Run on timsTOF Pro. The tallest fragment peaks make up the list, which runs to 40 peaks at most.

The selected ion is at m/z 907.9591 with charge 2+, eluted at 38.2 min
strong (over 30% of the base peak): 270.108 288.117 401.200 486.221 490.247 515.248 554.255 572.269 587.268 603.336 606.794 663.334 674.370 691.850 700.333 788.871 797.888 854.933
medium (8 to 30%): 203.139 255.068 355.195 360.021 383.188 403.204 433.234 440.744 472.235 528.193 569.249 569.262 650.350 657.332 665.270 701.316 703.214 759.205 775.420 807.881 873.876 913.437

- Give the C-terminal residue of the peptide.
  A, alanine.

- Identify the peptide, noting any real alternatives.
  GVTQEGQGGVLDAIGETIA
Probability correct: 99%

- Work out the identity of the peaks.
  * 203.139 = y2
* 433.234 = y4
* 490.247 = y5
* 603.336 = y6
* 674.370 = y7
* 515.248 = b5
* 572.269 = b6
* 700.333 = b7
* 913.437 = b10
* 472.235 = y5-H2O
* 554.255 = b6-H2O

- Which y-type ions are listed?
  y2, y4, y5, y6 and y7.

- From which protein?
  Seed biotin-containing protein SBP65 (LOC101504303, A0A1S2XET4, Cicer arietinum), residues 599 to 617.

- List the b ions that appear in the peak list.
  b5, b6, b7 and b10.